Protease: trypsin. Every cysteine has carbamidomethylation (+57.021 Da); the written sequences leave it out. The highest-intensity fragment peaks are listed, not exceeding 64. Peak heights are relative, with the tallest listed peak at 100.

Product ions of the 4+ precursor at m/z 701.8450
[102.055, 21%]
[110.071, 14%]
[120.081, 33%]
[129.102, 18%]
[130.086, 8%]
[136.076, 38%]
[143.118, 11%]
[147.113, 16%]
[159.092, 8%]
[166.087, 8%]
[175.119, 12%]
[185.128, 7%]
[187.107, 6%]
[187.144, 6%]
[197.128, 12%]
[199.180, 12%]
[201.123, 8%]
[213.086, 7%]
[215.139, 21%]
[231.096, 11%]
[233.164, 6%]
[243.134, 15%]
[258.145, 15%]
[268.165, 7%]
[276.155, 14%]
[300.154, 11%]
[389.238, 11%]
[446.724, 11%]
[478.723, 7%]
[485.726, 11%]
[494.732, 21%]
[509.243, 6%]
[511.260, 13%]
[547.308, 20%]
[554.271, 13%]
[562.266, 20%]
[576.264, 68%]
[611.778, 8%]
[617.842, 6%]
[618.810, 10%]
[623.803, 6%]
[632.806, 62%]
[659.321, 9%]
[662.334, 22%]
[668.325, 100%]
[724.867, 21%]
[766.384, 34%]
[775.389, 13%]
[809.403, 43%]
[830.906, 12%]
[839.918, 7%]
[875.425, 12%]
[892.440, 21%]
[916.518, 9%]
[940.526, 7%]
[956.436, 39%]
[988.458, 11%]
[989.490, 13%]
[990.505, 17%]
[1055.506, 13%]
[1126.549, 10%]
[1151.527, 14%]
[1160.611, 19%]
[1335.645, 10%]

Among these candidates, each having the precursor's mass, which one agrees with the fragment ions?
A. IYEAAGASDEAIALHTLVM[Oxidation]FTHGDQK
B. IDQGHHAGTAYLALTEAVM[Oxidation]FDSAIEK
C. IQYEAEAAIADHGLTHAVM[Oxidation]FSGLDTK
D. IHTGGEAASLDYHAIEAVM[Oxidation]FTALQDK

IDQGHHAGTAYLALTEAVM[Oxidation]FDSAIEK, option B.

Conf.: almost certain
Peak assignments:
102.055 → immonium E
110.071 → immonium H
120.081 → immonium F
129.102 → y1-18
130.086 → y1-17
136.076 → immonium Y
147.113 → y1
185.128 → int LA
187.144 → int LT-28
197.128 → int LT-18
201.123 → a2
213.086 → int TE-18
215.139 → int LT
231.096 → int TE
243.134 → int IE
258.145 → y2-18
276.155 → y2
300.154 → int EAV
389.238 → y3
446.724 → y8-64^2
478.723 → y8^2
485.726 → b10-18^2
494.732 → b10^2
547.308 → y5
576.264 → b11^2
623.803 → b12-18^2
632.806 → b12^2
659.321 → b13-18^2
662.334 → y6
668.325 → b13^2
724.867 → b14^2
766.384 → b15-18^2
775.389 → b15^2
809.403 → y7
830.906 → b16-18^2
839.918 → b16^2
875.425 → b17^2
892.440 → y8-64
956.436 → y8
988.458 → b10
1055.506 → y9
1126.549 → y10
1151.527 → b11
1335.645 → b13